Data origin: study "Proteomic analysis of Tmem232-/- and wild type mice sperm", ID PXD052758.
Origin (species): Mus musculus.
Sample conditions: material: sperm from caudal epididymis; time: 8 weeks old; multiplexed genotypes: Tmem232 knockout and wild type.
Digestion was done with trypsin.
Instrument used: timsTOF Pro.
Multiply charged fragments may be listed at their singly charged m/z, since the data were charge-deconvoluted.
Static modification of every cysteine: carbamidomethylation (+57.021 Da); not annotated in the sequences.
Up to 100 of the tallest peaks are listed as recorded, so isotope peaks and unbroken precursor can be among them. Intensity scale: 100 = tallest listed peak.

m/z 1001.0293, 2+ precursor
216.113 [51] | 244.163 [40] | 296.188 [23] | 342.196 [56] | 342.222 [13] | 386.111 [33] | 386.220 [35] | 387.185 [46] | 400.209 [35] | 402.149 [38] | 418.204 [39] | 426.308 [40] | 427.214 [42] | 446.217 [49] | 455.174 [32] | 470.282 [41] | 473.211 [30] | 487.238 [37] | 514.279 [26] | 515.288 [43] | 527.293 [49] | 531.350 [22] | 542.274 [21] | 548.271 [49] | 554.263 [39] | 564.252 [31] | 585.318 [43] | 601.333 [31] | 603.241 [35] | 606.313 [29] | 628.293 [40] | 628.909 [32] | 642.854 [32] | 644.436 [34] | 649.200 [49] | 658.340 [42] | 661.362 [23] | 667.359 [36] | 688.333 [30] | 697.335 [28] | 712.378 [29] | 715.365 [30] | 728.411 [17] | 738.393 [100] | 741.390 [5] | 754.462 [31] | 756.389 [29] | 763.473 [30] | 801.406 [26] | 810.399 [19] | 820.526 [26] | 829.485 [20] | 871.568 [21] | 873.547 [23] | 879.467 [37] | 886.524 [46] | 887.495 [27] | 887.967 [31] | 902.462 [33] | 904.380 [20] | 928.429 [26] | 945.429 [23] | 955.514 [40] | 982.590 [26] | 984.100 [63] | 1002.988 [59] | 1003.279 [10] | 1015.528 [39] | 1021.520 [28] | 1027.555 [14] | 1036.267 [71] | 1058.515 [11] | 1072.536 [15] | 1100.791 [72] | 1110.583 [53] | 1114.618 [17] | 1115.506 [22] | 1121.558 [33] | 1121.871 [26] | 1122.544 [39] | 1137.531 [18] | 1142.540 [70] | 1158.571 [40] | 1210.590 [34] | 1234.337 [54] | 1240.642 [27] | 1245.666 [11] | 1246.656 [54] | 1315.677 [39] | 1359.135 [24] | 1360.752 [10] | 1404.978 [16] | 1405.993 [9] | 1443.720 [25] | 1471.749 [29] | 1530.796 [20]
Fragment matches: 514.279 a6; 542.274 b6; 728.411 a8; 738.393 b8-H2O; 756.389 b8; 829.485 y8; 1015.528 y10; 1114.618 y11; 1245.666 y12; 1471.749 b15; 1530.796 y15
Proposed peptide: AVGWGATIMVDAADLVVQGK
Confidence in the match: very likely
Chemical formula: C89H145N23O27S
Error: +2.0 ppm
Share of listed intensity explained: 10%
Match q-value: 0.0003
Protein match: Huntingtin-interacting protein 1 (Hip1, Q8VD75)
Residues: 870-889
Residues the ladder does not order: A1-G5, T7-I8, D11-A12, A13-L15, V16-K20